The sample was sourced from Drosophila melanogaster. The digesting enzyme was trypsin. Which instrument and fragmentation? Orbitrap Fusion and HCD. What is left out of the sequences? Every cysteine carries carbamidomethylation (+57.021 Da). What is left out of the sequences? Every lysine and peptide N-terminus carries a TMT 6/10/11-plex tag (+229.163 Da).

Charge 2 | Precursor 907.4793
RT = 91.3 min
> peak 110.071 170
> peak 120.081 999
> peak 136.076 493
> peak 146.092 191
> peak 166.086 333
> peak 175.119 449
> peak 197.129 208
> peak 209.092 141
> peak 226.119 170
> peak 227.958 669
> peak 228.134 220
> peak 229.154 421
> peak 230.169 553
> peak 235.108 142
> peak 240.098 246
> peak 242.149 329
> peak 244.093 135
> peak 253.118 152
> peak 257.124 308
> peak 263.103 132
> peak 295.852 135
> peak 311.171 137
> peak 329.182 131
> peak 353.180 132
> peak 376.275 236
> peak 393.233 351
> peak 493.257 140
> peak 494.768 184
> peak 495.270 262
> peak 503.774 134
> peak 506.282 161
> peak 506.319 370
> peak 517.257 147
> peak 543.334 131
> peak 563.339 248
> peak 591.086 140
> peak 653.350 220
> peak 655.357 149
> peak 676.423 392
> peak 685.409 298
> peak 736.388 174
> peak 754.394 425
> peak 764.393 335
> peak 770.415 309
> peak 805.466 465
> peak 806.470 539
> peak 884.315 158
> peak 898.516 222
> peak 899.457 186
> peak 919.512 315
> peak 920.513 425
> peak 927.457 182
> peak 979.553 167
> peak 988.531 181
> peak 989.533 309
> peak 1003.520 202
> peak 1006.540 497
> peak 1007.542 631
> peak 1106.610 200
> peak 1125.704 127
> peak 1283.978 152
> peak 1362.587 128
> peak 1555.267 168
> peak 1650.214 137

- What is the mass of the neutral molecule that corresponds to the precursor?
  Evaluating 2 × (m/z − 1.00728) gives 1812.944 Da.

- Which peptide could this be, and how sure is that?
  * YIGLENSVQQLSSF - high, 99%

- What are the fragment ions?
  120.081 F immonium | 136.076 Y immonium | 166.086 y1 | 230.169 tag ion | 235.108 y2-H2O | 253.118 y2 | 311.171 QLS-H2O internal | 329.182 QLS internal | 393.233 b1 | 506.319 b2 | 563.339 b3 | 676.423 b4 | 805.466 b5 | 919.512 b6 | 988.531 b7-H2O | 1006.540 b7 | 1007.542 b7 isotope

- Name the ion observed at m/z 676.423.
  m/z 676.423 represents b4, namely the first 4 residues (YIGL), charge 1+.